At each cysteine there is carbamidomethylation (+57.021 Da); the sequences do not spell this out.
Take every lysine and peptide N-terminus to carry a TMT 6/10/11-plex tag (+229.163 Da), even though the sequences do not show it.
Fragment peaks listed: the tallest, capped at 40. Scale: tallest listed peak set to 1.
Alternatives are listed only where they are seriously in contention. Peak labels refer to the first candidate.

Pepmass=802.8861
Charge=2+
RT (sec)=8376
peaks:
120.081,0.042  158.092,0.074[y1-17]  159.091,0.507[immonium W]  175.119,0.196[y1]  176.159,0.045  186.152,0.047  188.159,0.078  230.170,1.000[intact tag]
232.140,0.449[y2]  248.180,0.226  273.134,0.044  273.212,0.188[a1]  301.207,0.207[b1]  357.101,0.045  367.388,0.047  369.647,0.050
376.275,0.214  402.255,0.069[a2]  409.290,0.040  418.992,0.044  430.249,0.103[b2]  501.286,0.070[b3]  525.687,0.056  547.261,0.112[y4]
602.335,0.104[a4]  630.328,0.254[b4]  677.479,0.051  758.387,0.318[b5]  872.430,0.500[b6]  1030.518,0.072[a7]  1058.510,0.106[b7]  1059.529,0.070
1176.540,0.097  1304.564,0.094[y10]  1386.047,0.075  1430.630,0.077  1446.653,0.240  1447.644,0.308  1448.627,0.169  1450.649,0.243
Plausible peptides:
1) AEAEQNWWEGR	very high, 99%
Molecular formula: C68[13C]4H102N19[15N]O22
Error: -0.4 ppm
Explained intensity: 66%
Backbone bonds with an ion: 9 of 10
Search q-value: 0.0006
Source protein: Proto-oncogene vav (VAV1, P15498)
Residues the ladder does not order: W8-E9

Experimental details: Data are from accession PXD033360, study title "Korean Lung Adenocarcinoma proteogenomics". This sample is of Homo sapiens origin. Sample details: material: lung tissue; clinical group: never-smoker lung adenocarcinoma without EGFR or ALK alteration; extract: tryptic peptides, high-pH reversed-phase fraction, global proteome; fraction: 17. The digestion used trypsin. Run on Q Exactive, fragmented with HCD.